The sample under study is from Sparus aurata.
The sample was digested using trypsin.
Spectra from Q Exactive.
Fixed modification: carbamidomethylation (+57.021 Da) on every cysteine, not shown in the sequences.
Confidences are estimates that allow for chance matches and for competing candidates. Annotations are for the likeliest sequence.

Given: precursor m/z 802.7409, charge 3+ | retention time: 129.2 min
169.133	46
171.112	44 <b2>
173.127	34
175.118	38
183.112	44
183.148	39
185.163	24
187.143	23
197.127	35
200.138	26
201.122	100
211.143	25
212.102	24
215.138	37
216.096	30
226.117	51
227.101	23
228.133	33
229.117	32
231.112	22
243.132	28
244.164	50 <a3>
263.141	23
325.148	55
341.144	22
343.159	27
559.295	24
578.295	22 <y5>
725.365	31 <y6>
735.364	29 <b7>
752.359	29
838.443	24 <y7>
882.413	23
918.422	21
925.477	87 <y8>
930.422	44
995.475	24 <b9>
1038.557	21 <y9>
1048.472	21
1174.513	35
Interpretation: AVTGYKDPYTGNTISLFQAMTK (90%)
Modified residues: none
Elemental formula: C108H168N26O34S
Mass error: +3.0 ppm
Cleavages seen: 8 of 21
Protein match: Epiplakin 1 (EPPK1, A0A671YTV5)
Observed mass: 2405.201 Da
Order not fixed by the main ion series: A1-V2, T3-D7, P8-Y9, T10-T13, Q18-K22